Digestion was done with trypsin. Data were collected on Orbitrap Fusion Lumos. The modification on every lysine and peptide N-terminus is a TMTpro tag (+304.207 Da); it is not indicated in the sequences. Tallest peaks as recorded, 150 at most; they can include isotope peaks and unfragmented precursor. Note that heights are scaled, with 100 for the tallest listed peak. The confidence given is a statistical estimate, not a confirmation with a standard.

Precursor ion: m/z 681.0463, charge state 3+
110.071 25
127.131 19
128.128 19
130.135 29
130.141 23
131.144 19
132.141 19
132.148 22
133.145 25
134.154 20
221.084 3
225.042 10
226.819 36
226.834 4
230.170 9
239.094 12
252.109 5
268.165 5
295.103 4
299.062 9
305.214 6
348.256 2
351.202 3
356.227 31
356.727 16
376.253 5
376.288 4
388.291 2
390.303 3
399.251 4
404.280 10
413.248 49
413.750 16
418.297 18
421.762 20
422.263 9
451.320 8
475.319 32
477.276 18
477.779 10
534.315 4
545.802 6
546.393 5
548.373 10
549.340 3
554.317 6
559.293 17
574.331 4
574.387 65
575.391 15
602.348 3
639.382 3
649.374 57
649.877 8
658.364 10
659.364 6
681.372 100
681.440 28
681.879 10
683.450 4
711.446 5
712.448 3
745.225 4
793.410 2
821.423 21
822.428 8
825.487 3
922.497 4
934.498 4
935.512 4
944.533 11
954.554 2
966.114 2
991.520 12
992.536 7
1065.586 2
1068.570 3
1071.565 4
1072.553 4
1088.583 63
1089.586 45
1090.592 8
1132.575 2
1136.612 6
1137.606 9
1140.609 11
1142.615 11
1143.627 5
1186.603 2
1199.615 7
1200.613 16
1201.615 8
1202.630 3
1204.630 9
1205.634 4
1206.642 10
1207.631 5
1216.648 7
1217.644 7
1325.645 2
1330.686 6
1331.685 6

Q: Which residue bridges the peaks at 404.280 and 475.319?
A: Taking the difference yields 71.039, in agreement with alanine (A), residue mass 71.037.

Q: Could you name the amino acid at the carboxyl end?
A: Arginine, written R.

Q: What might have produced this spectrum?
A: VAVHNQPGLYVGQQAR (confidence 0.99)

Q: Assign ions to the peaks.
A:
559.293 y5
658.364 y6
821.423 y7
934.498 y8
991.520 y9
1088.583 y10
1216.648 y11
1330.686 y12
404.280 b1
475.319 b2
574.387 b3
711.446 b4
356.227 b4(2+)
825.487 b5
413.248 b5(2+)
477.276 b6(2+)
554.317 b8(2+)
1071.565 y10-17
1199.615 y11-17
545.802 b8-17(2+)
602.348 b9-17(2+)
376.288 a1
546.393 a3
683.450 a4
252.109 int HN
268.165 int PGL
110.071 imm H
305.214 intact tag
127.131 reporter ion
128.128 reporter ion
130.135 reporter ion
130.141 reporter ion
131.144 reporter ion
132.141 reporter ion
132.148 reporter ion
133.145 reporter ion
134.154 reporter ion
356.727 b4(2+) iso1
413.750 b5(2+) iso1
477.779 b6(2+) iso1
575.391 b3 iso1
659.364 y6 iso1
712.448 b4 iso1
822.428 y7 iso1
1089.586 y10 iso1
1090.592 y10 iso2
1217.644 y11 iso1
1331.685 y12 iso1

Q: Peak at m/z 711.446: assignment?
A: Identity of m/z 711.446: b4 - the first 4 residues (VAVH), charge 1+.

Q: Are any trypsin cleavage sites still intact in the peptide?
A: It has none.

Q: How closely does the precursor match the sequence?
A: -0.9 ppm, based on a calculated m/z of 681.0469.